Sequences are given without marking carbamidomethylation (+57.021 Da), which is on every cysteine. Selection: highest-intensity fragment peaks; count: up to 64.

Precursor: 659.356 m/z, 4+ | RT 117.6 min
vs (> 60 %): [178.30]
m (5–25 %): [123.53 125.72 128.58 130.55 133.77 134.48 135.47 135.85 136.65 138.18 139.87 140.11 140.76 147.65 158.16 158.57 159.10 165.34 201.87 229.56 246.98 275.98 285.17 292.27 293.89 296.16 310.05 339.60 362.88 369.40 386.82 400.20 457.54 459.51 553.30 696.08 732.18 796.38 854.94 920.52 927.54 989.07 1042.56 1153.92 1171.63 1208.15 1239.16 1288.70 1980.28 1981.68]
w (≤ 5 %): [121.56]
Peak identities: 159.10 z1 +R | 296.16 z2 +H | 553.30 z4 +KE | 796.38 z6 +DQ | 854.94 z15++ | 927.54 c8 | 1042.56 c9 +D | 920.52 c17++ | 1239.16 c22++
Sequences that fit:
1) GFGFILFKDAASVEKVLDQKEHR	very likely
Modifications: none; Monoisotopic mass: 2633.3966 Da; Matched intensity: 25%; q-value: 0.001; Observed mass: 2633.395 Da

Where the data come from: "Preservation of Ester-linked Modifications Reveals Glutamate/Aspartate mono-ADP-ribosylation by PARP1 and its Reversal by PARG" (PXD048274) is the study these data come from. Species: Homo sapiens. Conditions of this sample: strain: U2OS; material: cells; genotype: HPF1 knockout; treatment: hydrogen peroxide; dose: 2 mM; time: 10 min; extract: whole cell lysate, mono-ADP-ribose peptide enrichment. Digestion: trypsin. The peptide ions were fragmented by ETD; the mass spectrometer was Orbitrap Fusion Lumos.